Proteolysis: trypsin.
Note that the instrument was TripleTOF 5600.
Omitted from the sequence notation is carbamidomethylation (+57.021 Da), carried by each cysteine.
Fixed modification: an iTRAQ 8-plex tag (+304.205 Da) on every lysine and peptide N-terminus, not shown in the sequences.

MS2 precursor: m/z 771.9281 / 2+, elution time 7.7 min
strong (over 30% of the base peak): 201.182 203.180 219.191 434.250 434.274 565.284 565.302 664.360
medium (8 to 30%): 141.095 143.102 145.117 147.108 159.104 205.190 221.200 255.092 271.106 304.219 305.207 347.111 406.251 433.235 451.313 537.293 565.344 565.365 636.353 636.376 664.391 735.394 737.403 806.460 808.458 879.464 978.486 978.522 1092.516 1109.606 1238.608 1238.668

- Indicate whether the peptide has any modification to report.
  None to report.

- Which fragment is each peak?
    451.313 y1
  565.365 y2
  737.403 y4
  808.458 y5
  879.464 y6
  1109.606 y8
  434.250 b1
  565.302 b2
  664.360 b3
  735.394 b4
  978.486 b7
  1092.516 b8
  406.251 a1
  537.293 a2
  636.376 a3

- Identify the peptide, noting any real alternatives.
  EMVAAGDNK
Confidence: firm, 99%